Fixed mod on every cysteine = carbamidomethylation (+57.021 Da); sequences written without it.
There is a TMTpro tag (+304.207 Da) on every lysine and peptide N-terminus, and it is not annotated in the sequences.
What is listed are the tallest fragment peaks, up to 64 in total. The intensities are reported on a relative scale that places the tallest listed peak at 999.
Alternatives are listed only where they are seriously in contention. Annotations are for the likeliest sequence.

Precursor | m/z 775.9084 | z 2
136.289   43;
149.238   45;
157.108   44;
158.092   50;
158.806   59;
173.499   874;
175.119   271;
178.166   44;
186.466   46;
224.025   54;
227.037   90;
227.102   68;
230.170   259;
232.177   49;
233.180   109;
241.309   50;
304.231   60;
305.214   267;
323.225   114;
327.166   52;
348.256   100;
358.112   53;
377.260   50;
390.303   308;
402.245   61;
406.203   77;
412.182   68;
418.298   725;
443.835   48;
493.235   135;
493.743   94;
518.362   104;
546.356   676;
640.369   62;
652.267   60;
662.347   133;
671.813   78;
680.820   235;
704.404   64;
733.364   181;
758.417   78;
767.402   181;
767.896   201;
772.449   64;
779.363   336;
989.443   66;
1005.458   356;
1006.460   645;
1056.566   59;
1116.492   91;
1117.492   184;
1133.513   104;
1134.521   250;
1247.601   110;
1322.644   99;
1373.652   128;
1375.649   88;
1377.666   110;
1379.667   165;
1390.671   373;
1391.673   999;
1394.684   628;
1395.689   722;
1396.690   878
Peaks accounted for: 157.108 = y1-H2O, 158.092 = y1-NH3, 175.119 = y1, 305.214 = tag ion, 390.303 = a1, 406.203 = y4, 412.182 = internal QPEG, 418.298 = b1, 493.235 = y5, 518.362 = a2, 546.356 = b2, 772.449 = b4, 779.363 = y8, 1005.458 = y10, 1116.492 = y11-NH3, 1133.513 = y11
Likeliest peptide: LQPEGQTSGSSR
Confidence: 99%
Other candidates: none
PTMs: only the fixed ones
Elemental formula: C57[13C]7H108N18[15N]2O24
Error: +0.1 ppm
Matched intensity: 29%
Bond coverage: 6 of 11
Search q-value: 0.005
Order not shown by the fragments: P3-E4, G5-T7, G9-S11

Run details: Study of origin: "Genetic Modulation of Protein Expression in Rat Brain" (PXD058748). Sample origin: Rattus norvegicus. Recorded for this sample: material: whole brain. The enzyme used for digestion was trypsin. Recorded with HCD fragmentation (instrument: Orbitrap Fusion).